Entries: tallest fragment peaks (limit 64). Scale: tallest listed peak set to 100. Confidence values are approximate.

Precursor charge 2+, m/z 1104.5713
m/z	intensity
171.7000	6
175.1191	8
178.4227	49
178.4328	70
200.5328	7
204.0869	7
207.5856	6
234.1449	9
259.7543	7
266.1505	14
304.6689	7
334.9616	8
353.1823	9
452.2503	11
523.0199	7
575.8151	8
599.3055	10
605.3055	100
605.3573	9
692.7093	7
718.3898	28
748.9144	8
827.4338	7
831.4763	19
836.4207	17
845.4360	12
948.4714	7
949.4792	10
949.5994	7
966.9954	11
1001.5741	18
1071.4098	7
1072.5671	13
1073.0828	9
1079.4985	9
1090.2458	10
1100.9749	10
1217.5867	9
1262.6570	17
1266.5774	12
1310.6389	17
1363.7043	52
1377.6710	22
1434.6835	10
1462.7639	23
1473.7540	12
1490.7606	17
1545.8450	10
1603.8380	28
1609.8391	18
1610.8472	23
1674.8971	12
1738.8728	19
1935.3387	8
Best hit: PSVSVEFVTNM[Oxidation]GIIIPDFAR, secure
Calculated mass: 2207.1296 Da; Backbone bonds with an ion: 10 of 19; Protein match: Apolipoprotein B-100 (APOB, P04114); Organism: Homo sapiens; Order not shown by the fragments: P1-V5, N10-M11, G12-I13, P16-A19
Fragment annotation:
| m/z | ion |
|---|---|
| 175.1191 | y1 +R |
| 605.3055 | y5 |
| 718.3898 | y6 +I |
| 831.4763 | y7 +I |
| 1001.5741 | y9 +GI |
| 1262.6570 | y11 +NM[Oxidation] |
| 1363.7043 | y12 +T |
| 1462.7639 | y13 +V |
| 1609.8391 | y14 +F |
| 1738.8728 | y15 +E |
| 599.3055 | b6 |
| 845.4360 | b8 +FV |
| 1377.6710 | b13 |
| 1490.7606 | b14 +I |
| 1603.8380 | b15 +I |
| 1545.8450 | y14-CH4SO |
| 266.1505 | b3-H2O |
| 353.1823 | b4-H2O |
| 452.2503 | b5-H2O |
| 827.4338 | b8-H2O |
| 1072.5671 | precursor-CH4SO^2+ |
| 1610.8472 | y14 M+1 |

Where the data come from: The biological material was derived from Homo sapiens. Experimental condition: material: synovial fluid, immunoprecipitated; clinical group: rheumatoid arthritis. Enzyme: trypsin. Spectra were recorded on Orbitrap Fusion Lumos using HCD fragmentation.